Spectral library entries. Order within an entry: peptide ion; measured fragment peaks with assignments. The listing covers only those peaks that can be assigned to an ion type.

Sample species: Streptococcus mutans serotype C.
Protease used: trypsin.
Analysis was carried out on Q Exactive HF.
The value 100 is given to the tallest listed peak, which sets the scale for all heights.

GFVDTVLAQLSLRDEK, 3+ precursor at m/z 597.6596
129.102	8	y1-H2O
130.086	5	y1-NH3
147.112	7	y1
157.133	3	int(LA-CO)
173.128	10	int(TV-CO)
177.102	100	a2
185.128	3	int(LA)
185.165	5	int(VL-CO)
187.107	3	int(VD-CO)
189.087	3	int(DT-CO)
199.071	5	int(DT-H2O)
200.103	5	int(AQ)
201.123	10	int(TV)
205.097	41	b2
213.159	6	int(VL)
215.102	8	int(VD)
217.081	10	int(DT)
258.144	14	y2-H2O
276.155	13	y2
298.139	36	int(VDT-H2O)
304.164	4	b3
313.187	5	int(LAQ)
314.207	4	int(TVL)
316.149	26	int(VDT)
391.183	3	y3
415.218	3	int(VDTV)
419.192	2	b4
429.233	8	int(DTVL)
485.769	3	y8-H2O(2+)
486.263	4	y8-NH3(2+)
494.772	3	y8(2+)
530.293	8	y9(2+)
547.281	6	y4
578.323	2	y10-NH3(2+)
586.833	14	y10(2+)
601.295	2	b6-H2O
619.304	4	b6
636.370	7	y11(2+)
660.366	6	y5
686.890	9	y12(2+)
729.387	3	y6-H2O
730.374	3	y6-NH3
732.393	4	b7
735.397	5	y13-H2O(2+)
744.405	16	y13(2+)
747.397	33	y6
793.940	9	y14(2+)
860.479	33	y7
913.467	3	b9-H2O
931.483	6	b9
970.528	3	y8-H2O
971.516	9	y8-NH3
988.539	32	y8
1026.554	3	b10-H2O
1041.566	4	y9-H2O
1042.556	6	y9-NH3
1044.566	5	b10
1059.576	63	y9
1155.633	4	y10-NH3
1172.661	36	y10
1271.727	3	y11
Certainty: high

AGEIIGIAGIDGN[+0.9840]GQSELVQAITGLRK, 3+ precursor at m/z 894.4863
187.072	18	int(GE)
230.114	17	a3
242.150	13	int(GIA)
243.135	16	int(EI)
258.108	100	b3
343.197	21	a4
371.191	46	b4
541.297	17	b6
574.365	44	y5
687.448	16	y6
750.421	16	y14(2+)
750.924	19	y14(2+)+i
758.484	15	y7
886.538	54	y8
1014.535	22	y20(2+)
1015.028	44	y20(2+)+i
1098.685	16	y10
1314.771	26	y12
1499.837	37	y14
1671.896	16	y16
Certainty: fairly high

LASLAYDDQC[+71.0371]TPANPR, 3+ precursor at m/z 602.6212
136.076	10	imm. Y
141.102	2	int(PA-CO)
157.134	15	a2
159.076	1	int(AS)
169.097	3	int(PA)
173.129	9	int(SL-CO)
175.119	4	y1
185.128	14	b2
201.123	8	int(SL)
203.066	1	int(DD-CO)
207.113	4	int(AY-CO)
231.061	4	int(DD)
235.107	3	int(AY)
244.093	3	int(DQ)
254.149	13	b3-H2O
255.145	8	y2-NH3
272.164	21	b3
277.655	13	y5(2+)
279.096	4	int(YD)
283.139	5	int(PAN)
343.197	6	int(ASLA)
348.190	1	int(LAY)
350.136	3	int(AYD)
357.251	2	a4
359.118	4	int(DDQ)
367.234	5	b4-H2O
369.188	4	y3-NH3
385.245	2	b4
386.213	6	y3
394.123	4	int(YDD)
428.288	3	a5
438.271	4	b5-H2O
456.280	5	b5
457.250	11	y4
465.162	3	int(AYDD)
522.182	3	int(YDDQ)
537.280	4	y5-NH3
554.304	100	y5
619.341	2	b6
655.352	23	y6
734.370	2	b7
829.397	21	y7
831.391	2	b8-H2O
849.400	2	b8
940.427	2	y8-NH3
957.452	3	y8
959.445	1	b9-H2O
1072.477	2	y9
1187.515	3	y10
1350.569	2	y11
Certainty: fairly high